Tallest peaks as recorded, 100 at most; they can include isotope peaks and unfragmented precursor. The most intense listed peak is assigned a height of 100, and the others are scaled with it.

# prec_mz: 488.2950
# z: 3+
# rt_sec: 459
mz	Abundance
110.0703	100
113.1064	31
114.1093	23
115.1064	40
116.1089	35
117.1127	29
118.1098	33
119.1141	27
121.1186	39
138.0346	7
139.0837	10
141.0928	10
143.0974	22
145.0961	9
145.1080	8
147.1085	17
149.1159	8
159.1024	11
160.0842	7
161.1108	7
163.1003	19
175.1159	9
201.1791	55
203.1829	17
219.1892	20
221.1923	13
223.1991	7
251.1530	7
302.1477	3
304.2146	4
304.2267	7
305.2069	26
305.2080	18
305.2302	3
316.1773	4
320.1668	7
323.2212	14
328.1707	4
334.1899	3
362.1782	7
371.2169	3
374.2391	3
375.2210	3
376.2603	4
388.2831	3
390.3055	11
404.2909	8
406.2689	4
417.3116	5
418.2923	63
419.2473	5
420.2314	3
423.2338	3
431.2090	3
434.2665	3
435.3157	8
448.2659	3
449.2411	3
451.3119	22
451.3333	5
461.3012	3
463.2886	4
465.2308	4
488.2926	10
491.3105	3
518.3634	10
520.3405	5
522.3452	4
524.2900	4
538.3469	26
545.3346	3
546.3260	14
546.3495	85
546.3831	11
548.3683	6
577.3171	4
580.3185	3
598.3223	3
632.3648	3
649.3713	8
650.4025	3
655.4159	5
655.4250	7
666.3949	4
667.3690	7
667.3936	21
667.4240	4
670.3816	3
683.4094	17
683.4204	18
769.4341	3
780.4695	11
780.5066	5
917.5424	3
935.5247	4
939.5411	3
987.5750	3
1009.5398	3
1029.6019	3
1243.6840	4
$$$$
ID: [iTRAQ8plex]-IQHLESK[iTRAQ8plex] (99%)
Formula: C51[13C]14H111N17[15N]2O18
Calculated monoisotopic mass: 1461.8765 Da
Explained intensity: 55%
Cleavages seen: 6 of 6
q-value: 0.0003
Measured neutral mass: 1461.863 Da
Ion assignments: 110.0703 H immonium, 113.1064 reporter ion, 114.1093 reporter ion, 115.1064 reporter ion, 116.1089 reporter ion, 117.1127 reporter ion, 118.1098 reporter ion, 119.1141 reporter ion, 121.1186 reporter ion, 305.2080 intact tag, 390.3055 a(1)+, 418.2923 b(1)+, 451.3119 y(1)+, 488.2926 prec+++, 518.3634 a(2)+, 520.3405 y(2)-H2O+, 538.3469 y(2)+, 546.3495 b(2)+, 649.3713 y(3)-H2O+, 655.4159 a(3)+, 666.3949 b(3)-NH3+, 667.3936 y(3)+, 683.4094 b(3)+, 780.4695 y(4)+, 917.5424 y(5)+

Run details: The sample material stems from Arachis hypogaea. Peptides were generated by digestion with trypsin. The instrument in this experiment was TripleTOF 5600.